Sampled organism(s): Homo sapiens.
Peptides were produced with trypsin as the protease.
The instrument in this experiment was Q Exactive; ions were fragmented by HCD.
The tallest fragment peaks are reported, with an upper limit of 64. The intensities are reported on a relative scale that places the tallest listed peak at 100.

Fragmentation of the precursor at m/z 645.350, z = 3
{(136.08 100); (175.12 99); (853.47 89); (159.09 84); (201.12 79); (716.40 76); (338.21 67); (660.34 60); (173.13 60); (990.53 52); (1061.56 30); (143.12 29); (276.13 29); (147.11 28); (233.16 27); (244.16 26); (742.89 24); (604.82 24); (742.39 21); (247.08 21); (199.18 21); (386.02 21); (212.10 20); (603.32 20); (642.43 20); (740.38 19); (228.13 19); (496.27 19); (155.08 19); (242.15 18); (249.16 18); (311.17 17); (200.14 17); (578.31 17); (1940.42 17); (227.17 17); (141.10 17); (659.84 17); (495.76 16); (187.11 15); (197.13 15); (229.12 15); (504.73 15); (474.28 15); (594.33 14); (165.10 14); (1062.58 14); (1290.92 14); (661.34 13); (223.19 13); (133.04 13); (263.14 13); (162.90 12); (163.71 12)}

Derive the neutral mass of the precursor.
The value is 1933.028 Da, the product of (m/z − 1.00728) and 3.

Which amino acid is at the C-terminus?
Arginine (R).

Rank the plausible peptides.
(-17.03)-QLLLFQFAHHLELWR, probability 0.99

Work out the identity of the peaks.
mz,ion
159.09,imm. W
175.12,y1
197.13,a2
199.18,int. LL-28
227.17,int. LL
276.13,int. FQ
338.21,b3
474.28,y3
495.76,y7(2+)
603.32,y4
604.82,y9(2+)
659.84,y10-18(2+)
660.34,y10-17(2+)
716.40,y5
742.39,y11(2+)
742.89,y11(2+) iso1
853.47,y6
990.53,y7
1061.56,y8